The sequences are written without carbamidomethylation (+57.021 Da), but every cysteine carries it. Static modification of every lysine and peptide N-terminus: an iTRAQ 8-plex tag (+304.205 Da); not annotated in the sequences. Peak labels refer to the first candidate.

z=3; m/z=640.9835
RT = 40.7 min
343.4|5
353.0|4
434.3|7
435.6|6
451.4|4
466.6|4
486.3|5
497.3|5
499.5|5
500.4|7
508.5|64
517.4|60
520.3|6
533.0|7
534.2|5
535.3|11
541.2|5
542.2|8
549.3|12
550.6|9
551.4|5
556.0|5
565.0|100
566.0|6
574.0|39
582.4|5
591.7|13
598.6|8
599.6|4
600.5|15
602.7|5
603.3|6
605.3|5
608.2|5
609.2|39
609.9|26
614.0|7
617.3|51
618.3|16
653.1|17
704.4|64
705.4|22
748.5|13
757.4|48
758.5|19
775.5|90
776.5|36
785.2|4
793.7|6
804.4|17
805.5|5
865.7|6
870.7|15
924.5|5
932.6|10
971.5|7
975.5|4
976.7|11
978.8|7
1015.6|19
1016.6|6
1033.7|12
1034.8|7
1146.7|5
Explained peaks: 520.3: y4, 617.3: y5 +P, 704.4: y6 +S, 775.5: y7 +A, 434.3: b1 +E, 549.3: b2 +D, 804.4: b5 +SPA, 932.6: b6 +Q, 1033.7: b7 +T, 517.4: b7 2+, 1146.7: b8 +L, 574.0: b8 2+, 609.2: b9 2+ +A, 653.1: b10 2+ +S, 971.5: y9-H2O, 550.6: y10-H2O 2+, 1015.6: b7-H2O, 508.5: b7-H2O 2+, 565.0: b8-H2O 2+, 600.5: b9-H2O 2+, 705.4: y6 isotope, 776.5: y7 isotope, 805.5: b5 isotope, 1016.6: b7-H2O isotope, 1034.8: b7 isotope
ID: EDSPAQTLASPNACR
Posterior probability: 99%
Not ruled out: none
Modified residues: only the fixed ones
Monoisotopic mass: 1919.9314 Da
Error: -1.4 ppm
Matched intensity: 68%
Bonds covered: 9 of 14
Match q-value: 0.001
Source protein: TBC1 domain family, member 15 (Tbc1d15, F7EZ89)

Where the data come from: The sample under study is from Rattus rattus. Sample details: material: INS-1E insulinoma cells; strain: INS-1E. The peptides come from proteins digested with trypsin. Mass spectrometer LTQ Orbitrap Velos, fragmentation CID. The fragment scans are low resolution (about ±0.5 m/z).